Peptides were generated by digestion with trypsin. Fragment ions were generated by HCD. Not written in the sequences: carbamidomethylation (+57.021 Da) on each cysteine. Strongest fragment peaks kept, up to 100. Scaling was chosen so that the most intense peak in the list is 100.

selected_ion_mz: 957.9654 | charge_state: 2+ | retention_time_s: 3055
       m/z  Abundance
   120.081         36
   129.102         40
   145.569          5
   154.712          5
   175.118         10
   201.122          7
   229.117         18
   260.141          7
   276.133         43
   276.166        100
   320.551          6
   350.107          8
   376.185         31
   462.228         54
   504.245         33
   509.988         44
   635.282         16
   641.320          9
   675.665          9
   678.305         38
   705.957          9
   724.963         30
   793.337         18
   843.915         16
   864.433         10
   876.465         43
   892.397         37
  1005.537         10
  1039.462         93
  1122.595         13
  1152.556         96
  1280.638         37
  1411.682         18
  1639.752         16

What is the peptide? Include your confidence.
  DLFQMKLFVDTDADTR (confidence 0.99)

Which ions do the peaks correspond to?
y2 at 276.166 | y10 at 1152.556 | y9 at 1039.462 | y4 at 462.228 | internal FQ at 276.133 | b7 at 876.465 | y6 at 678.305 | y11 at 1280.638 | y8 at 892.397 | F immonium at 120.081 | b4 at 504.245 | b3 at 376.185 | b2 at 229.117 | y12 at 1411.682 | y7 at 793.337 | b14 at 1639.752 | b5 at 635.282 | y14++ at 843.915 | b9 at 1122.595 | y1 at 175.118 | a2 at 201.122 | internal MK at 260.141

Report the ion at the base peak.
The signal at m/z 276.166 is annotated y2: the last 2 residues (TR), charge 1+.